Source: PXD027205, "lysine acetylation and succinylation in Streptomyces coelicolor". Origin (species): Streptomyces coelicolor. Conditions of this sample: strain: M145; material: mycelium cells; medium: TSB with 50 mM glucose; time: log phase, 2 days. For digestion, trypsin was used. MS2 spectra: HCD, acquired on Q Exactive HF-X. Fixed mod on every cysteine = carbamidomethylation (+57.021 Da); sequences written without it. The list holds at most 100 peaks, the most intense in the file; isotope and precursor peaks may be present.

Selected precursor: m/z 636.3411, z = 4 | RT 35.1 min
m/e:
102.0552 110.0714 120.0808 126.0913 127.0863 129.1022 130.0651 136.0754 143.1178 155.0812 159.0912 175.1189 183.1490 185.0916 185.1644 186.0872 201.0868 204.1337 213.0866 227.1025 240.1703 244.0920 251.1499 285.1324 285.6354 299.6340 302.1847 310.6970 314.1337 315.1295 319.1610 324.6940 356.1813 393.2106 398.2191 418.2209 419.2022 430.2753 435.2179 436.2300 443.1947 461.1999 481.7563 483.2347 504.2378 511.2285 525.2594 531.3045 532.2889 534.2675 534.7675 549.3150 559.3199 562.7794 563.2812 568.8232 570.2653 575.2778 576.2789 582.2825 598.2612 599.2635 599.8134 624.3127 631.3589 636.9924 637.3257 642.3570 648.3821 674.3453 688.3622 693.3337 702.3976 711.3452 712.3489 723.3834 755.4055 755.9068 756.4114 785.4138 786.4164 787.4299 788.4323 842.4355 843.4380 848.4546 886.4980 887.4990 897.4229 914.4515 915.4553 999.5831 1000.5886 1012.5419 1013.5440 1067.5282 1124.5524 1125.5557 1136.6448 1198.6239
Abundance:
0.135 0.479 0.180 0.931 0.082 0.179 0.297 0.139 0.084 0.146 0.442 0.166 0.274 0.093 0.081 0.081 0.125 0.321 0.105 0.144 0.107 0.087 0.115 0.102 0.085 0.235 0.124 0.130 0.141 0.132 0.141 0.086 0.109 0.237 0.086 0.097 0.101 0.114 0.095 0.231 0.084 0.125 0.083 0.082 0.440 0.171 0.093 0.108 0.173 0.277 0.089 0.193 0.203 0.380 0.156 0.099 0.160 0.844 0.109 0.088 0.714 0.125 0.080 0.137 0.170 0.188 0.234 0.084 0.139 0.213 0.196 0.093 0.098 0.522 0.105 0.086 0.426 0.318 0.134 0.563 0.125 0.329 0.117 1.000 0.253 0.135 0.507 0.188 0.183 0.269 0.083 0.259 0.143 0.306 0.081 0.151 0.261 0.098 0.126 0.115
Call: QK(ac)HLVAENAPEFHIVLDEAALR 99%
Calculated monoisotopic mass: 2541.3340 Da
Precursor mass error: +0.5 ppm
Share of listed intensity explained: 37%
Bond coverage: 15 of 21
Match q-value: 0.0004
From protein: HTH cro/C1-type domain-containing protein (SCO3421, Q9X8K0)
Position in protein: 147-168
Measured neutral mass: 2541.335 Da
Order taken from the database: Q1-H3, A6-E7, P10-E11, A19-L21
Assigned peaks: 102.0552 (imm(E)), 110.0714 (imm(H)), 120.0808 (imm(F)), 126.0913 (imm(K(ac)-NH3)), 143.1178 (imm(K(ac))), 175.1189 (y1), 315.1295 (internal AEN), 324.6940 (b5++), 398.2191 (internal FHI), 418.2209 (b3-H2O), 419.2022 (b3-NH3), 430.2753 (y4), 436.2300 (b3), 481.7563 (b8++), 511.2285 (internal PEFH), 531.3045 (b4-H2O), 532.2889 (b4-NH3), 549.3150 (b4), 559.3199 (y5), 568.8232 (y10++), 624.3127 (internal PEFHI), 631.3589 (b5-NH3), 642.3570 (y11++), 648.3821 (b5), 674.3453 (y6), 702.3976 (b6-NH3), 723.3834 (internal PEFHIV), 755.4055 (y13++), 755.9068 (y13++ isotope), 756.4114 (y13++ 2nd isotope), 787.4299 (y7), 788.4323 (y7 isotope), 848.4546 (b7), 886.4980 (y8), 887.4990 (y8 isotope), 999.5831 (y9), 1000.5886 (y9 isotope), 1136.6448 (y10)